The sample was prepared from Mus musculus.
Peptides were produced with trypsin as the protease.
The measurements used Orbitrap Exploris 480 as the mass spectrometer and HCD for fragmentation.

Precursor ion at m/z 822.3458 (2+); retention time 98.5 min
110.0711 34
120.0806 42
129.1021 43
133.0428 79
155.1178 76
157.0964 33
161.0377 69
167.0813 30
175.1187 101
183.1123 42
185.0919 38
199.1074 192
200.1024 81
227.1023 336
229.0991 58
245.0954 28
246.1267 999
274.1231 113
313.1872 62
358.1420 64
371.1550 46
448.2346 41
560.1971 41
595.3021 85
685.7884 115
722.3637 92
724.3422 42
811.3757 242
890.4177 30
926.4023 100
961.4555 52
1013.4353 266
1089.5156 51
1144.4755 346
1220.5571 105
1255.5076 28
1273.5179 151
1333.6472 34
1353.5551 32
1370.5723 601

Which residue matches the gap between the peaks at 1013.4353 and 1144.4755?
gap=131.0402; residue=methionine (M); residue mass=131.0405

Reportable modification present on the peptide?
Yes, specifically carbamidomethylation on C1 and carbamidomethylation on C11.

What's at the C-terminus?
Arginine (R)

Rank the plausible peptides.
{"C[+57.0215]IPEMSDSEFC[+57.0215]IR": "99%"}

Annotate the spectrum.
246.1267: a2 | 1370.5723: y11 | 1144.4755: y9 | 227.1023: internal PE | 1013.4353: y8 | 811.3757: y6 | 199.1074: internal PE-CO | 1273.5179: y10 | 685.7884: y11++ | 274.1231: b2 | 175.1187: y1 | 926.4023: y7 | 595.3021: y4 | 133.0428: a1 | 358.1420: internal PEM | 724.3422: y5 | 120.0806: immonium F | 448.2346: y3 | 1353.5551: y11-NH3 | 1255.5076: y10-H2O